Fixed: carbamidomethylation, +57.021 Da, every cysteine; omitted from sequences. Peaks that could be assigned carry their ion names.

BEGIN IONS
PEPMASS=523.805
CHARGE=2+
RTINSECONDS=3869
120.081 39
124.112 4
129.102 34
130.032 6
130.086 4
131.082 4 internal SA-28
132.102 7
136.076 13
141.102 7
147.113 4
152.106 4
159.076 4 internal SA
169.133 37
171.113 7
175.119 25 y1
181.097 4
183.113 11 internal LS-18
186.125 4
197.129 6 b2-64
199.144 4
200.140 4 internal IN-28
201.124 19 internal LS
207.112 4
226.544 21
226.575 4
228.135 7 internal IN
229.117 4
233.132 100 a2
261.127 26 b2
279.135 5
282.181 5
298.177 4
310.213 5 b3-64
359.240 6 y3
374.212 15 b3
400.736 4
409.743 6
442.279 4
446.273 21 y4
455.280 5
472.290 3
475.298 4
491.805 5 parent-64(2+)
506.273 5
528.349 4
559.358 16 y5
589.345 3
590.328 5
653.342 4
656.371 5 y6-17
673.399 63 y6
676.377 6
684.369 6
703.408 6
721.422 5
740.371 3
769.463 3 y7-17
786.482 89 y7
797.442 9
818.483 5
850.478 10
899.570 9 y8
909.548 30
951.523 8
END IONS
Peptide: M[Oxidation]IINLSAIR
Reliability: confident, 99%
Modified residues: oxidation on M1; Elemental formula: C45H83N13O13S; Theoretical neutral mass: 1045.5954 Da; Explained intensity: 55%; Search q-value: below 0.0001; From protein: Amino acid racemase (Ferpe_0789, H9UBL2); Position in protein: 11-19; Organism: Fervidobacterium pennivorans

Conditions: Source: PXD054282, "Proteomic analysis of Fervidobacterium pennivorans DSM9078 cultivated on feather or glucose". Material from Fervidobacterium pennivorans DSM 9078 was analysed. Recorded for this sample: strain: DSM 9078; genome: CP003260. enzyme=trypsin. MS used: Orbitrap Exploris 480.